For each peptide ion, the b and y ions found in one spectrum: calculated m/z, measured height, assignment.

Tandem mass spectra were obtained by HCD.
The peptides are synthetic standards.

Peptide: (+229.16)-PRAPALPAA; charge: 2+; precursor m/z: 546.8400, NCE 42
161.0921	28 y(2)+
258.1448	100 y(3)+
326.2106	15 b(4)++
361.7292	54 b(5)++
418.2712	46 b(6)++
466.7976	52 b(7)++
483.3241	18 b(2)+
502.3161	12 b(8)++
554.3612	11 b(3)+
651.4139	10 b(4)+
722.4510	81 b(5)+
835.5352	78 b(6)+

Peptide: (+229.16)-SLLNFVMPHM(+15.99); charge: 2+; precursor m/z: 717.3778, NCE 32
166.0532	3 y(1)+
303.1122	17 y(2)+
317.2022	2 b(1)+
400.1649	52 y(3)+
430.2863	5 b(2)+
531.2054	5 y(4)+
543.3704	8 b(3)+
634.8548	14 b(9)++
657.4133	20 b(4)+
804.4817	51 b(5)+
903.5501	87 b(6)+
1034.5906	100 b(7)+

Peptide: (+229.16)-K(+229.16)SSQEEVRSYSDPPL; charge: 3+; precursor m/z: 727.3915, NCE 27
229.1547	17 y(2)+
326.2074	71 y(3)+
574.3216	6 b(6)++
870.4700	3 b(11)++
927.9835	100 b(12)++
976.5099	11 b(13)++

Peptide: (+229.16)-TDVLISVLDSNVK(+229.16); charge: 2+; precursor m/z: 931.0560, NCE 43
331.2179	10 b(1)+
376.2757	37 y(1)+
446.2448	100 b(2)+
475.3441	12 y(2)+
545.3132	53 b(3)+
589.3871	8 y(3)+
602.3610	3 y(9)++
658.3973	52 b(4)+
676.4191	22 y(4)+
771.4814	17 b(5)+
791.4460	7 y(5)+
858.5134	15 b(6)+
904.5301	6 y(6)+
957.5818	4 b(7)+
1003.5985	2 y(7)+
1070.6659	2 b(8)+
1090.6306	7 y(8)+
1185.6929	4 b(9)+
1203.7146	2 y(9)+

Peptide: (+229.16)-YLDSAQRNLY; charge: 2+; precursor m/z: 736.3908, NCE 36
182.0812	14 y(1)+
295.1652	5 y(2)+
393.2336	43 b(1)+
506.3176	14 b(2)+
532.2903	22 b(7)++
565.3093	5 y(4)+
589.3118	19 b(8)++
621.3445	74 b(3)+
645.8538	15 b(9)++
693.3679	5 y(5)+
708.3766	32 b(4)+
764.4050	7 y(6)+
779.4137	35 b(5)+
851.4370	100 y(7)+
907.4723	21 b(6)+
966.4639	18 y(8)+
1079.5480	34 y(9)+

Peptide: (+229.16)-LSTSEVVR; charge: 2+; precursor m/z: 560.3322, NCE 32
175.1190	94 y(1)+
274.1874	5 y(2)+
343.2543	29 b(1)+
373.2558	32 y(3)+
430.2863	7 b(2)+
502.2984	3 y(4)+
531.3340	10 b(3)+
589.3304	5 y(5)+
618.3660	9 b(4)+
690.3781	9 y(6)+
747.4086	100 b(5)+
777.4101	52 y(7)+
846.4770	93 b(6)+
945.5454	55 b(7)+

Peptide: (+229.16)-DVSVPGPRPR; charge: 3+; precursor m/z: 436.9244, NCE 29
175.1190	14 y(1)+
263.1664	5 y(4)++
272.1717	7 y(2)+
340.2036	78 y(6)++
345.1971	22 b(1)+
389.7378	5 y(7)++
433.2538	11 y(8)++
444.2656	17 b(2)+
482.7880	46 y(9)++
519.3007	5 b(8)++
525.3256	4 y(4)+
531.2976	100 b(3)+
567.8271	9 b(9)++
582.3470	7 y(5)+
630.3660	56 b(4)+
679.3998	35 y(6)+
784.4402	2 b(6)+

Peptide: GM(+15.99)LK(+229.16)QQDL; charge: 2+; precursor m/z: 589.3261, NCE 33
132.1019	20 y(1)+
205.0641	86 b(2)+
247.1288	21 y(2)+
318.1482	26 b(3)+
338.2067	20 b(4)++
375.1874	20 y(3)+
402.2360	25 b(5)++
466.2653	24 b(6)++
487.2976	15 y(6)++
503.2460	14 y(4)+
523.7787	33 b(7)++
675.4061	100 b(4)+
803.4647	51 b(5)+
860.5039	66 y(5)+
973.5880	45 y(6)+

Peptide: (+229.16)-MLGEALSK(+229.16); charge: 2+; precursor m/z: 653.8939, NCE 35
361.2107	100 b(1)+
376.2757	40 y(1)+
463.3078	56 y(2)+
474.2948	38 b(2)+
531.3162	24 b(3)+
576.3918	30 y(3)+
647.4290	38 y(4)+
660.3588	62 b(4)+
731.3959	56 b(5)+
776.4716	10 y(5)+
833.4930	48 y(6)+
844.4800	29 b(6)+
931.5120	12 b(7)+
946.5771	37 y(7)+

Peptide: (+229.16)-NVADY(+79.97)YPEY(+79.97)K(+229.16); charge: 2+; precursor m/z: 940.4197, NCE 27
344.2131	41 b(1)+
376.2757	31 y(1)+
443.2816	79 b(2)+
514.3187	38 b(3)+
619.3054	40 y(2)+
629.3456	100 b(4)+
845.4008	88 y(4)+
872.3752	39 b(5)+
1008.4641	34 y(5)+
1035.4386	61 b(6)+
1251.4938	46 y(6)+
1261.5339	18 b(8)+
1366.5206	20 y(7)+
1437.5577	37 y(8)+
1504.5636	12 b(9)+
1536.6262	10 y(9)+

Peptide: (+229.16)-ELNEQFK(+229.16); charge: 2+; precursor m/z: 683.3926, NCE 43
359.2128	100 b(1)+
376.2757	53 y(1)+
472.2969	41 b(2)+
523.3442	38 y(2)+
586.3398	39 b(3)+
651.4027	20 y(3)+
715.3824	39 b(4)+
780.4453	15 y(4)+
843.4410	28 b(5)+
894.4882	17 y(5)+
990.5094	8 b(6)+
1007.5723	11 y(6)+

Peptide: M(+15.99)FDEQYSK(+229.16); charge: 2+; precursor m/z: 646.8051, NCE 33
295.1111	43 b(2)+
376.2757	34 y(1)+
410.1380	32 b(3)+
463.3078	100 y(2)+
539.1806	18 b(4)+
626.3711	95 y(3)+
667.2392	9 b(5)+
754.4297	47 y(4)+
830.3026	3 b(6)+
883.4723	28 y(5)+
998.4992	34 y(6)+
1145.5676	4 y(7)+

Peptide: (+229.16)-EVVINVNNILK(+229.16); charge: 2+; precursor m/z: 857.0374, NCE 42
359.2128	100 b(1)+
376.2757	50 y(1)+
458.2812	88 b(2)+
489.3598	31 y(2)+
557.3496	70 b(3)+
602.4438	7 y(3)+
670.4337	24 b(4)+
716.4868	6 y(4)+
784.4766	25 b(5)+
830.5297	7 y(5)+
883.5450	7 b(6)+
929.5981	3 y(6)+
997.5880	4 b(7)+
1043.6411	5 y(7)+
1111.6309	5 b(8)+
1156.7251	3 y(8)+
1224.7150	1 b(9)+
1255.7936	1 y(9)+